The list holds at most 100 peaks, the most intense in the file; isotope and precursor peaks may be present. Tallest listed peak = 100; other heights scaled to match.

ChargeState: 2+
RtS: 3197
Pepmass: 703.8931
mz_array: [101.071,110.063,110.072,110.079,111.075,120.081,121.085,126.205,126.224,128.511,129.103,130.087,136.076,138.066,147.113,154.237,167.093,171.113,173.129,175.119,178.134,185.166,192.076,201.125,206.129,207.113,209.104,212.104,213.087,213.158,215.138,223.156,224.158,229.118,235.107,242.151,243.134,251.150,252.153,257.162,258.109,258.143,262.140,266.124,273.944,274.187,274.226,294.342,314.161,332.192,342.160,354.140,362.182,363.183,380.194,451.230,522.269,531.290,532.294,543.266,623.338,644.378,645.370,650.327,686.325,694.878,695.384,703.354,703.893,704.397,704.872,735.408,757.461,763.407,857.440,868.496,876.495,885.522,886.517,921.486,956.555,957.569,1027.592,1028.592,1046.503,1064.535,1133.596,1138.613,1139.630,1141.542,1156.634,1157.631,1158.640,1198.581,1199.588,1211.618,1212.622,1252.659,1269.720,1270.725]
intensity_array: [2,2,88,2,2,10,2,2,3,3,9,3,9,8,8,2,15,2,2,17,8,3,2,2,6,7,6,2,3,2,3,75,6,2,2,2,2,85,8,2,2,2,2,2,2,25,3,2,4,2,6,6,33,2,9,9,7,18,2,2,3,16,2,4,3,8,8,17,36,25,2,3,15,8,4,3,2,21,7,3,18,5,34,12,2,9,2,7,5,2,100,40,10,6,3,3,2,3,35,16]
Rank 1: HLEAAQLLGAEVR (prob. 99%)
Modifications: none; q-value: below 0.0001; Precursor neutral mass: 1405.772 Da
Fragment annotation: 1156.634 = y11, 110.072 = imm. H, 251.150 = b2, 223.156 = a2, 1157.631 = y11 iso1, 703.893 = precursor²⁺, 1269.720 = y12, 1027.592 = y10, 362.182 = b3-H2O, 274.187 = y2, 704.397 = precursor²⁺ iso1, 885.522 = y8, 531.290 = y5, 956.555 = y9, 175.119 = y1, 1270.725 = y12 iso1, 644.378 = y6, 757.461 = y7, 1028.592 = y10 iso1, 1158.640 = y11 iso2, 380.194 = b3, 451.230 = b4, 763.407 = b7, 252.153 = b2 iso1, 886.517 = y8 iso1, 522.269 = b5, 224.158 = a2 iso1, 650.327 = b6, 868.496 = y8-NH3, 215.138 = internal-LE-CO, 243.134 = internal-LE, 1133.596 = b11, 201.125 = internal-EV-CO, 363.183 = b3-H2O iso1, 876.495 = b8, 532.294 = y5 iso1, 242.151 = internal-QL, 111.075 = imm. H iso1, 171.113 = internal-LG, 257.162 = y2-NH3, 229.118 = internal-EV, 101.071 = imm. Q, 258.109 = internal-GAE

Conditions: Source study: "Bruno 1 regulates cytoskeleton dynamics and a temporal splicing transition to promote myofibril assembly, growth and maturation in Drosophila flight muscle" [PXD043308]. Source species: Drosophila melanogaster. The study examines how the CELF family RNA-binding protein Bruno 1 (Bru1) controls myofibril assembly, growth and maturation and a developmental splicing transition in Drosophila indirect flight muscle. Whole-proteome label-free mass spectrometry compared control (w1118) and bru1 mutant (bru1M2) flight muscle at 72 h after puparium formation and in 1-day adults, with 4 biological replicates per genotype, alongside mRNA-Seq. Sample details: material: flight muscle. The digestion used trypsin. MS/MS on Q Exactive HF, fragmentation by HCD.